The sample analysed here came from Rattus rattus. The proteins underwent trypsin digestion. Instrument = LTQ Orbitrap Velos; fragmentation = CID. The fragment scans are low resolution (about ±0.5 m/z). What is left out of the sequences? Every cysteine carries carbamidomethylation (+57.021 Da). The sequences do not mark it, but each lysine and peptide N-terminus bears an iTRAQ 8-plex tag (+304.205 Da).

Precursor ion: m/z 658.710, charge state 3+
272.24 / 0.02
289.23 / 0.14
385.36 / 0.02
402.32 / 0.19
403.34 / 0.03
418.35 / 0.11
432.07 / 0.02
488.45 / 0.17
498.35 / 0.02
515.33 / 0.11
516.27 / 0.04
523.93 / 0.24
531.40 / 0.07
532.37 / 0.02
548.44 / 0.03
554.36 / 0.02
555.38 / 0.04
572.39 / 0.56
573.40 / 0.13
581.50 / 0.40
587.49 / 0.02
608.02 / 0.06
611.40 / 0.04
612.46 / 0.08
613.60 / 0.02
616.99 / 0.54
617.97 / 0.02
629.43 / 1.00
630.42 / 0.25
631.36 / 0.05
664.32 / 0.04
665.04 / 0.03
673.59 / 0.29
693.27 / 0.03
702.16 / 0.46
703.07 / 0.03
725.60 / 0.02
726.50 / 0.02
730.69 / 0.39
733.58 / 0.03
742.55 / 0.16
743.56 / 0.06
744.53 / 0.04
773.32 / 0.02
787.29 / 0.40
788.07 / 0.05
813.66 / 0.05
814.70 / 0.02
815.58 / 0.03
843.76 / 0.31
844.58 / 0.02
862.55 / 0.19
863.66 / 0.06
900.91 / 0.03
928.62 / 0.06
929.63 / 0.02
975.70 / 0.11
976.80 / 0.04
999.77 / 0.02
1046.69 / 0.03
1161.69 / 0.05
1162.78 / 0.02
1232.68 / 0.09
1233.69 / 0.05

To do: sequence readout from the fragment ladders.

The neutral mass is 1973.108 Da for the 3+ precursor at m/z 658.710.

Reading from the C-terminal end, the y series starts at water plus a proton (19.018):
y2 289.23: +270.21 = tentatively N + R, order unknown
y3 402.32: +113.09 = L/I
y4 515.33: +113.01 = L/I
y5 572.39: +57.06 = G
y6 629.43: +57.04 = G
y7 742.55: +113.12 = L/I
y8 813.66: +71.11 = A
y9 928.62: +114.96 = D
Last y -> MH+ (whole peptide): 1045.50 = a gap of unknown composition

b series (read from the N-terminus; start 1.007, a proton):
b1 418.35: +417.34 = L/I with the terminal +304.21
b2 531.40: +113.05 = L/I
b4 733.58: +202.18 = tentatively A + M, or D + S, or T + T, order unknown
b5 862.55: +128.97 = E
b6 975.70: +113.15 = L/I
b7 1046.69: +70.99 = A
b8 1161.69: +115.00 = D
b9 1232.68: +70.99 = A

That gives LL<gap 202.18>ELADALGGLL<gap 270.21>; these steps do not settle the rest. Read L as L or I.

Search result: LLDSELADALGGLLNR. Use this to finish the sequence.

Gap 202.18 -> DS (202.059)
Gap 270.21 -> NR (270.144)
Its calculated mass is 1973.110 Da, and the precursor gives 1973.108.

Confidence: firm
Peak annotations:
y6 629.43
y5 572.39
b9++ 616.99
b11++ 702.16
b8++ 581.50
b13++ 787.29
b12++ 730.69
b14++ 843.76
b10++ 673.59
y6 isotope 630.42
b7++ 523.93
b5 862.55
y3 402.32
b6++ 488.45
y7 742.55
y2 289.23
y5 isotope 573.40
b1 418.35
y4 515.33
b6 975.70
b9 1232.68
b2 531.40
y9 928.62
b9-H2O++ 608.02
b5 isotope 863.66
y7 isotope 743.56
b8 1161.69
y8 813.66
b9 isotope 1233.69
y5-NH3 555.38
b6 isotope 976.80
y6-H2O 611.40
y4 isotope 516.27
y3 isotope 403.34
b7 1046.69
b4 733.58
y2-NH3 272.24
y9 isotope 929.63
b8 isotope 1162.78
y8 isotope 814.70
b2 isotope 532.37
y5-H2O 554.36